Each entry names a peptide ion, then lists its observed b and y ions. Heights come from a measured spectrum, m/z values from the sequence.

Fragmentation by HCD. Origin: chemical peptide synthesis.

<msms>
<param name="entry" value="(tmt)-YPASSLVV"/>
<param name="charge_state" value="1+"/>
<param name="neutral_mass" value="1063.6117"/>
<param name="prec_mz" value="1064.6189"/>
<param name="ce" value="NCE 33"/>
<peaks>
<p mz="217.155" intensity="2" assignment="y2"/>
<p mz="393.234" intensity="100" assignment="b1"/>
<p mz="490.286" intensity="9" assignment="b2"/>
<p mz="561.323" intensity="22" assignment="b3"/>
<p mz="648.355" intensity="25" assignment="b4"/>
<p mz="672.393" intensity="20" assignment="y7"/>
<p mz="735.387" intensity="43" assignment="b5"/>
<p mz="848.472" intensity="52" assignment="b6"/>
<p mz="947.540" intensity="36" assignment="b7"/>
</peaks>
</msms>

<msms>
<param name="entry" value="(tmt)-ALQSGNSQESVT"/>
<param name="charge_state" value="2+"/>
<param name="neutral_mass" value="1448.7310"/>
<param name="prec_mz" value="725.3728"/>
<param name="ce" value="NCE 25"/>
<peaks>
<p mz="120.066" intensity="5" assignment="y1"/>
<p mz="219.134" intensity="25" assignment="y2"/>
<p mz="301.207" intensity="11" assignment="b1"/>
<p mz="306.166" intensity="9" assignment="y3"/>
<p mz="414.291" intensity="29" assignment="b2"/>
<p mz="542.350" intensity="100" assignment="b3"/>
<p mz="563.267" intensity="4" assignment="y5"/>
<p mz="629.382" intensity="35" assignment="b4"/>
<p mz="686.403" intensity="29" assignment="b5"/>
<p mz="800.446" intensity="85" assignment="b6"/>
<p mz="887.478" intensity="62" assignment="b7"/>
<p mz="1015.537" intensity="40" assignment="b8"/>
<p mz="1144.580" intensity="38" assignment="b9"/>
<p mz="1231.612" intensity="24" assignment="b10"/>
</peaks>
</msms>

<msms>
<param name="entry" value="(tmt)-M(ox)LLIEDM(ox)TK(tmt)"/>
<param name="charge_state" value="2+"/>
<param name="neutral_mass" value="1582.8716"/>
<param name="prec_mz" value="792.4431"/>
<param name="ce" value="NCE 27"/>
<peaks>
<p mz="377.206" intensity="50" assignment="b1"/>
<p mz="603.374" intensity="50" assignment="b3"/>
<p mz="624.359" intensity="100" assignment="y3"/>
<p mz="716.458" intensity="50" assignment="b4"/>
<p mz="960.527" intensity="50" assignment="b6"/>
</peaks>
</msms>

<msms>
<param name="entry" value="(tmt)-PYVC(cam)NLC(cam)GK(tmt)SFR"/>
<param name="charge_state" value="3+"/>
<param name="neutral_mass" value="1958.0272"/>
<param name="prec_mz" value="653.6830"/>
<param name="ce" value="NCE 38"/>
<peaks>
<p mz="175.119" intensity="100" assignment="y1"/>
<p mz="322.187" intensity="14" assignment="y2"/>
<p mz="409.219" intensity="14" assignment="y3"/>
<p mz="412.253" intensity="9" assignment="y5 2+"/>
<p mz="490.286" intensity="68" assignment="b2"/>
<p mz="492.268" intensity="7" assignment="y6 2+"/>
<p mz="548.810" intensity="9" assignment="y7 2+"/>
<p mz="589.355" intensity="67" assignment="b3"/>
<p mz="605.832" intensity="12" assignment="y8 2+"/>
<p mz="685.847" intensity="20" assignment="y9 2+"/>
<p mz="735.381" intensity="11" assignment="y10 2+"/>
<p mz="749.385" intensity="27" assignment="b4"/>
<p mz="823.499" intensity="12" assignment="y5"/>
<p mz="863.428" intensity="27" assignment="b5"/>
<p mz="892.965" intensity="29" assignment="b11 2+"/>
<p mz="976.512" intensity="12" assignment="b6"/>
<p mz="983.529" intensity="17" assignment="y6"/>
<p mz="1370.687" intensity="10" assignment="y9"/>
</peaks>
</msms>

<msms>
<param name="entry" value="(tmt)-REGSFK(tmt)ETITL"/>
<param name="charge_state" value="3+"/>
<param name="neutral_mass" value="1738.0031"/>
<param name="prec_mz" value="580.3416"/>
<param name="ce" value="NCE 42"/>
<peaks>
<p mz="132.102" intensity="54" assignment="y1"/>
<p mz="193.639" intensity="16" assignment="b1 2+"/>
<p mz="233.150" intensity="100" assignment="y2"/>
<p mz="258.161" intensity="8" assignment="b2 2+"/>
<p mz="286.671" intensity="6" assignment="b3 2+"/>
<p mz="330.187" intensity="8" assignment="b4 2+"/>
<p mz="386.271" intensity="22" assignment="b1"/>
<p mz="403.722" intensity="6" assignment="b5 2+"/>
<p mz="515.314" intensity="8" assignment="b2"/>
<p mz="572.335" intensity="4" assignment="b3"/>
<p mz="582.351" intensity="18" assignment="b6 2+"/>
<p mz="646.872" intensity="92" assignment="b7 2+"/>
<p mz="659.367" intensity="6" assignment="b4"/>
<p mz="677.377" intensity="8" assignment="y10 2+"/>
<p mz="697.396" intensity="70" assignment="b8 2+"/>
<p mz="753.938" intensity="12" assignment="b9 2+"/>
<p mz="804.461" intensity="4" assignment="b10 2+"/>
<p mz="806.436" intensity="16" assignment="b5"/>
</peaks>
</msms>

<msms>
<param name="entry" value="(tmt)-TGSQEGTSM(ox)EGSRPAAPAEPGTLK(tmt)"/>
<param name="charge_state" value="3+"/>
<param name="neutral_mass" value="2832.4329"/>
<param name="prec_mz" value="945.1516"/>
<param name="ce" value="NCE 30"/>
<peaks>
<p mz="331.218" intensity="16" assignment="b1"/>
<p mz="372.744" intensity="8" assignment="y5 2+"/>
<p mz="376.276" intensity="40" assignment="y1"/>
<p mz="388.239" intensity="8" assignment="b2"/>
<p mz="475.271" intensity="8" assignment="b3"/>
<p mz="489.360" intensity="12" assignment="y2"/>
<p mz="521.311" intensity="4" assignment="y8 2+"/>
<p mz="590.407" intensity="4" assignment="y3"/>
<p mz="603.330" intensity="8" assignment="b4"/>
<p mz="647.429" intensity="4" assignment="y4"/>
<p mz="732.373" intensity="28" assignment="b5"/>
<p mz="744.482" intensity="100" assignment="y5"/>
<p mz="777.357" intensity="20" assignment="b13 2+"/>
<p mz="790.952" intensity="40" assignment="y14 2+"/>
<p mz="855.473" intensity="4" assignment="y15 2+"/>
<p mz="890.442" intensity="8" assignment="b7"/>
<p mz="896.920" intensity="4" assignment="b16 2+"/>
<p mz="977.474" intensity="8" assignment="b8"/>
<p mz="1041.614" intensity="40" assignment="y8"/>
<p mz="1045.487" intensity="36" assignment="b19 2+"/>
<p mz="1051.541" intensity="12" assignment="y19 2+"/>
<p mz="1112.651" intensity="8" assignment="y9"/>
<p mz="1116.062" intensity="4" assignment="y20 2+"/>
<p mz="1229.589" intensity="8" assignment="b23 2+"/>
<p mz="1252.118" intensity="4" assignment="y23 2+"/>
<p mz="1253.552" intensity="8" assignment="b10"/>
<p mz="1280.741" intensity="28" assignment="y11"/>
</peaks>
</msms>

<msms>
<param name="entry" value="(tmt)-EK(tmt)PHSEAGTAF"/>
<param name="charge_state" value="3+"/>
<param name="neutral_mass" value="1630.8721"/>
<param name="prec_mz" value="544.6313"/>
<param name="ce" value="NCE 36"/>
<peaks>
<p mz="166.086" intensity="66" assignment="y1"/>
<p mz="237.123" intensity="17" assignment="y2"/>
<p mz="358.739" intensity="17" assignment="b2 2+"/>
<p mz="359.213" intensity="6" assignment="b1"/>
<p mz="475.795" intensity="71" assignment="b4 2+"/>
<p mz="519.311" intensity="26" assignment="b5 2+"/>
<p mz="583.832" intensity="82" assignment="b6 2+"/>
<p mz="619.351" intensity="55" assignment="b7 2+"/>
<p mz="647.861" intensity="100" assignment="b8 2+"/>
<p mz="698.385" intensity="36" assignment="b9 2+"/>
<p mz="716.471" intensity="13" assignment="b2"/>
<p mz="733.904" intensity="9" assignment="b10 2+"/>
<p mz="950.582" intensity="3" assignment="b4"/>
</peaks>
</msms>

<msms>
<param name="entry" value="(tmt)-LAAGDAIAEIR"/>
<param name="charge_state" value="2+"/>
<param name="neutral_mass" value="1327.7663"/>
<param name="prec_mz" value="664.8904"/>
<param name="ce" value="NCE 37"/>
<peaks>
<p mz="175.119" intensity="58" assignment="y1"/>
<p mz="288.203" intensity="100" assignment="y2"/>
<p mz="343.254" intensity="51" assignment="b1"/>
<p mz="414.291" intensity="35" assignment="b2"/>
<p mz="417.246" intensity="2" assignment="y3"/>
<p mz="485.328" intensity="17" assignment="b3"/>
<p mz="488.283" intensity="5" assignment="y4"/>
<p mz="542.350" intensity="7" assignment="b4"/>
<p mz="601.367" intensity="5" assignment="y5"/>
<p mz="657.377" intensity="96" assignment="b5"/>
<p mz="672.404" intensity="94" assignment="y6"/>
<p mz="728.414" intensity="89" assignment="b6"/>
<p mz="787.431" intensity="6" assignment="y7"/>
<p mz="841.498" intensity="36" assignment="b7"/>
<p mz="844.452" intensity="19" assignment="y8"/>
<p mz="912.535" intensity="32" assignment="b8"/>
<p mz="915.489" intensity="25" assignment="y9"/>
<p mz="986.527" intensity="56" assignment="y10"/>
<p mz="1041.578" intensity="39" assignment="b9"/>
</peaks>
</msms>

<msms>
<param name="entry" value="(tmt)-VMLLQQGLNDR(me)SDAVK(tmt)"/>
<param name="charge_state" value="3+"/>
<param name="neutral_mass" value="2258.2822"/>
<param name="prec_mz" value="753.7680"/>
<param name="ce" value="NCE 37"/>
<peaks>
<p mz="329.239" intensity="78" assignment="b1"/>
<p mz="376.276" intensity="62" assignment="y1"/>
<p mz="459.782" intensity="82" assignment="y6 2+"/>
<p mz="460.279" intensity="100" assignment="b2"/>
<p mz="475.344" intensity="22" assignment="y2"/>
<p mz="517.296" intensity="8" assignment="y7 2+"/>
<p mz="546.381" intensity="73" assignment="y3"/>
<p mz="573.363" intensity="66" assignment="b3"/>
<p mz="659.370" intensity="15" assignment="y10 2+"/>
<p mz="661.408" intensity="18" assignment="y4"/>
<p mz="686.447" intensity="47" assignment="b4"/>
<p mz="723.399" intensity="13" assignment="y11 2+"/>
<p mz="748.440" intensity="79" assignment="y5"/>
<p mz="756.432" intensity="7" assignment="b11 2+"/>
<p mz="787.428" intensity="17" assignment="y12 2+"/>
<p mz="814.506" intensity="28" assignment="b5"/>
<p mz="843.970" intensity="22" assignment="y13 2+"/>
<p mz="857.461" intensity="39" assignment="b13 2+"/>
<p mz="892.980" intensity="5" assignment="b14 2+"/>
<p mz="900.512" intensity="17" assignment="y14 2+"/>
<p mz="918.557" intensity="3" assignment="y6"/>
<p mz="942.564" intensity="14" assignment="b6"/>
<p mz="966.033" intensity="36" assignment="y15 2+"/>
<p mz="999.586" intensity="12" assignment="b7"/>
<p mz="1112.670" intensity="4" assignment="b8"/>
<p mz="1226.713" intensity="3" assignment="b9"/>
<p mz="1317.732" intensity="5" assignment="y10"/>
<p mz="1341.740" intensity="8" assignment="b10"/>
</peaks>
</msms>

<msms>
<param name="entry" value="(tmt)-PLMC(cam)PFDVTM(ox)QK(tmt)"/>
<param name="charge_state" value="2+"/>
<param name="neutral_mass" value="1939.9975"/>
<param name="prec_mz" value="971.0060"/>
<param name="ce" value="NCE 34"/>
<peaks>
<p mz="327.223" intensity="3" assignment="b1"/>
<p mz="376.276" intensity="69" assignment="y1"/>
<p mz="440.307" intensity="89" assignment="b2"/>
<p mz="504.334" intensity="31" assignment="y2"/>
<p mz="571.348" intensity="100" assignment="b3"/>
<p mz="651.370" intensity="7" assignment="y3"/>
<p mz="731.378" intensity="94" assignment="b4"/>
<p mz="752.417" intensity="11" assignment="y4"/>
<p mz="828.431" intensity="3" assignment="b5"/>
<p mz="851.486" intensity="21" assignment="y5"/>
<p mz="975.499" intensity="8" assignment="b6"/>
<p mz="1090.526" intensity="61" assignment="b7"/>
<p mz="1189.595" intensity="13" assignment="b8"/>
<p mz="1210.634" intensity="21" assignment="y8"/>
<p mz="1290.642" intensity="9" assignment="b9"/>
<p mz="1370.665" intensity="7" assignment="y9"/>
<p mz="1501.705" intensity="8" assignment="y10"/>
</peaks>
</msms>

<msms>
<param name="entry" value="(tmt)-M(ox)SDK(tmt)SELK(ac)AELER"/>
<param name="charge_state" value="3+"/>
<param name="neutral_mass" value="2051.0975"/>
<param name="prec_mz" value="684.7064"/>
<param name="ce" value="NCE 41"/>
<peaks>
<p mz="175.119" intensity="100" assignment="y1"/>
<p mz="304.162" intensity="7" assignment="y2"/>
<p mz="377.206" intensity="2" assignment="b1"/>
<p mz="417.246" intensity="32" assignment="y3"/>
<p mz="468.765" intensity="1" assignment="b4 2+"/>
<p mz="546.288" intensity="5" assignment="y4"/>
<p mz="576.802" intensity="5" assignment="b6 2+"/>
<p mz="579.265" intensity="2" assignment="b3"/>
<p mz="617.325" intensity="13" assignment="y5"/>
<p mz="633.344" intensity="3" assignment="b7 2+"/>
<p mz="718.397" intensity="6" assignment="b8 2+"/>
<p mz="737.427" intensity="33" assignment="y10 2+"/>
<p mz="753.916" intensity="1" assignment="b9 2+"/>
<p mz="787.431" intensity="13" assignment="y6"/>
<p mz="794.941" intensity="17" assignment="y11 2+"/>
<p mz="838.457" intensity="14" assignment="y12 2+"/>
<p mz="900.515" intensity="12" assignment="y7"/>
<p mz="1029.557" intensity="6" assignment="y8"/>
<p mz="1116.589" intensity="7" assignment="y9"/>
<p mz="1675.906" intensity="4" assignment="y12"/>
</peaks>
</msms>

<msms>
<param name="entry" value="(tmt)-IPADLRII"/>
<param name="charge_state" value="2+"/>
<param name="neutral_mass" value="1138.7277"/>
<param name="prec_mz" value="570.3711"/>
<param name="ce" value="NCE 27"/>
<peaks>
<p mz="245.186" intensity="1" assignment="y2"/>
<p mz="343.254" intensity="38" assignment="b1"/>
<p mz="401.287" intensity="2" assignment="y3"/>
<p mz="448.282" intensity="10" assignment="b6 2+"/>
<p mz="504.824" intensity="6" assignment="b7 2+"/>
<p mz="514.371" intensity="100" assignment="y4"/>
<p mz="626.371" intensity="90" assignment="b4"/>
<p mz="797.488" intensity="24" assignment="y7"/>
</peaks>
</msms>

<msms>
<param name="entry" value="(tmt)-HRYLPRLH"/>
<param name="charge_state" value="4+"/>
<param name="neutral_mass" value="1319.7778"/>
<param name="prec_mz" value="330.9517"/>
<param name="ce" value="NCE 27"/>
<peaks>
<p mz="156.077" intensity="42" assignment="y1"/>
<p mz="184.118" intensity="6" assignment="b1 2+"/>
<p mz="261.661" intensity="9" assignment="y4 2+"/>
<p mz="262.169" intensity="23" assignment="b2 2+"/>
<p mz="269.161" intensity="9" assignment="y2"/>
<p mz="318.203" intensity="4" assignment="y5 2+"/>
<p mz="318.859" intensity="6" assignment="y7 3+"/>
<p mz="343.700" intensity="17" assignment="b3 2+"/>
<p mz="351.549" intensity="100" assignment="b6 3+"/>
<p mz="367.229" intensity="4" assignment="b1"/>
<p mz="389.243" intensity="7" assignment="b7 3+"/>
<p mz="400.242" intensity="30" assignment="b4 2+"/>
<p mz="425.262" intensity="4" assignment="y3"/>
<p mz="522.315" intensity="31" assignment="y4"/>
<p mz="526.819" intensity="3" assignment="b6 2+"/>
</peaks>
</msms>